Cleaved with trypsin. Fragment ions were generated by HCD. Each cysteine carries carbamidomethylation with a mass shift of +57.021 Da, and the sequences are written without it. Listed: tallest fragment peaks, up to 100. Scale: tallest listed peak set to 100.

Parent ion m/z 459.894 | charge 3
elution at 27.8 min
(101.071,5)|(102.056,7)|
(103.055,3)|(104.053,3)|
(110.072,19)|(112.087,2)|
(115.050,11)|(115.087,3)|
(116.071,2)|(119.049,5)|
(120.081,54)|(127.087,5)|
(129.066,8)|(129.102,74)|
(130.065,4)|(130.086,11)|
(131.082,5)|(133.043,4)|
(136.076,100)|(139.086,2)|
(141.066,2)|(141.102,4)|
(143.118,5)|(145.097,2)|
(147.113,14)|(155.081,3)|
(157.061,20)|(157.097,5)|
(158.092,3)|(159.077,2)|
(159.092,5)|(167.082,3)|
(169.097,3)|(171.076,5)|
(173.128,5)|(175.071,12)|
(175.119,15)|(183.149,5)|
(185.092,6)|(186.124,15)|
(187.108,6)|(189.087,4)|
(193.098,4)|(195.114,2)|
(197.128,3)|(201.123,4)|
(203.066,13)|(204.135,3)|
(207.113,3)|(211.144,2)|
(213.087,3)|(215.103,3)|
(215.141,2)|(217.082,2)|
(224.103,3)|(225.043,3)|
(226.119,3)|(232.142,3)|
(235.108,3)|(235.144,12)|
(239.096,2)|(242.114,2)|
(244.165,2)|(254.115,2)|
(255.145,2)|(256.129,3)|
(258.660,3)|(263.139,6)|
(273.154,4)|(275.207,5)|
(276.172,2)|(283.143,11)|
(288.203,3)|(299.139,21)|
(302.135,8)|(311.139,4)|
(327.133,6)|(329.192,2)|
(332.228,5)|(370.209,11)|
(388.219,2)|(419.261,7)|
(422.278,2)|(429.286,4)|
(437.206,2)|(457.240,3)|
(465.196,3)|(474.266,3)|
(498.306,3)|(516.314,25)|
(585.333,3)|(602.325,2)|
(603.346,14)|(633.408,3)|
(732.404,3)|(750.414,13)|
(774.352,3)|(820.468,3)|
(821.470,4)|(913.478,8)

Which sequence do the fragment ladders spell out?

Charge 3+ and m/z 459.894 put the neutral mass of the precursor at 1376.660 Da.

The y ions, taken from the C-terminus, build up from water plus a proton (19.018):
y1 147.113: +128.095 = K
y2 275.207: +128.094 = K
y3 332.228: +57.021 = G
y4 419.261: +87.033 = S
y5 516.314: +97.053 = P
y6 603.346: +87.032 = S
y7 750.414: +147.068 = F
y8 913.478: +163.064 = Y
From the final y ion to the whole peptide (MH+): 464.19 = an open gap

b fragments, read from the N-terminus, starting with one proton (1.007):
b2 203.066: +202.059 = perhaps A + M, or D + S (order unknown)
b3 302.135: +99.069 = V
b4 465.196: +163.061 = Y

The steps fix {202.059}VYYFSPSGKK, where a mass stands for residues that they leave open.

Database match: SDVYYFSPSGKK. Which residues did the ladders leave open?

The gap of 202.059 is SD, calculated 202.059.
Whole peptide: calculated 1376.661 Da, measured 1376.660.

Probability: 99%
Fragment ions:
mz,ion
136.076,imm. Y
129.102,y1-H2O+
120.081,imm. F
516.314,y5+
299.139,YY-CO internal
186.124,GK internal
147.113,y1+
603.346,y6+
203.066,b2+
750.414,y7+
175.071,a2+
235.144,VY-CO internal
130.086,y1-NH3+
283.143,YF-CO internal
370.209,PSGK internal
302.135,b3+
913.478,y8+
419.261,y4+
263.139,VY internal
327.133,YY internal
187.108,DV-CO internal
185.092,SP internal
275.207,y2+
157.097,SP-CO internal
332.228,y3+
311.139,YF internal
273.154,SGK internal
457.240,y8++
167.082,SP-H2O internal
235.108,FS internal
585.333,y6-H2O+
258.660,y5++
465.196,b4+
224.103,PSG-H2O internal
732.404,y7-H2O+
498.306,y5-H2O+
215.103,DV internal
207.113,FS-CO internal
242.114,PSG internal
437.206,a4+
255.145,SGK-H2O internal